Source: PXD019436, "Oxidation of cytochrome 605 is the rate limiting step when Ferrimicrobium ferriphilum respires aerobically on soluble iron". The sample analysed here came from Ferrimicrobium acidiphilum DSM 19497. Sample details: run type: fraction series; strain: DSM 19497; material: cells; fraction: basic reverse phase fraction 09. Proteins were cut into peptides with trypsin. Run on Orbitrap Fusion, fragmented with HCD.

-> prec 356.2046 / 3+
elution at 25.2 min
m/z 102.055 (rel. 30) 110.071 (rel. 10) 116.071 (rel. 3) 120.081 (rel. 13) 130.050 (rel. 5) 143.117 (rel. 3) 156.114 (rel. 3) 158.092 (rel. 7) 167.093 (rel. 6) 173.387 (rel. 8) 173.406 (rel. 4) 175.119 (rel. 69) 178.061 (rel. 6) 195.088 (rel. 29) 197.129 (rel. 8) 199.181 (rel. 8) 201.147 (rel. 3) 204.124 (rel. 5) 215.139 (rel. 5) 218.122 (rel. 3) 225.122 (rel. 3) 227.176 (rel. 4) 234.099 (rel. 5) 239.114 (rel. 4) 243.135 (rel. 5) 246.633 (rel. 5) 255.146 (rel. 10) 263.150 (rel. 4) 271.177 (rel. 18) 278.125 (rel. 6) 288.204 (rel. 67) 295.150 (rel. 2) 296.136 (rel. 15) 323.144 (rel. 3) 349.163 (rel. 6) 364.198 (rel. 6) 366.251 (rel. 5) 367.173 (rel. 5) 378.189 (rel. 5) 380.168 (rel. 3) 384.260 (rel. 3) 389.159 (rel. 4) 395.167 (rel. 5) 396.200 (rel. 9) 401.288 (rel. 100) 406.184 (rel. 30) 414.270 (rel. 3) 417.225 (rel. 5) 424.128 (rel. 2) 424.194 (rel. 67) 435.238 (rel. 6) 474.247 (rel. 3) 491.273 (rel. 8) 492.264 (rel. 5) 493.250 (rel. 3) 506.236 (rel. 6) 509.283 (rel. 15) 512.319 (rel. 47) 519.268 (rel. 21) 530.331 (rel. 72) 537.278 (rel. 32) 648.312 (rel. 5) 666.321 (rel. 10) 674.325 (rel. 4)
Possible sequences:
* GHTAGLELLR (99%)
Modifications: none
Calculated mass: 1065.5931 Da
Mass error: -1.0 ppm
Share of listed intensity explained: 81%
Backbone bonds with an ion: 8 of 9
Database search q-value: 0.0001
Organism: Ferrimicrobium acidiphilum
Precursor neutral mass: 1065.592 Da
Residues whose order the peaks leave open: G1-H2
Annotated peaks: 401.288 [y3], 530.331 [y4], 175.119 [y1], 424.194 [b5], 288.204 [y2], 512.319 [y4-H2O], 537.278 [b6], 406.184 [b5-H2O], 102.055 [Imm-E], 195.088 [b2], 519.268 [b6-H2O], 271.177 [y2-NH3], 296.136 [b3], 509.283 [a6], 666.321 [b7], 110.071 [Imm-H], 396.200 [a5], 199.181 [LL-CO internal], 158.092 [y1-NH3], 349.163 [b4-H2O], 167.093 [a2], 278.125 [b3-H2O], 215.139 [LE-CO internal], 648.312 [b7-H2O], 367.173 [b4], 243.135 [LE internal], 227.176 [LL internal], 239.114 [HT internal], 201.147 [y3^2+], 225.122 [LE-H2O internal], 384.260 [y3-NH3]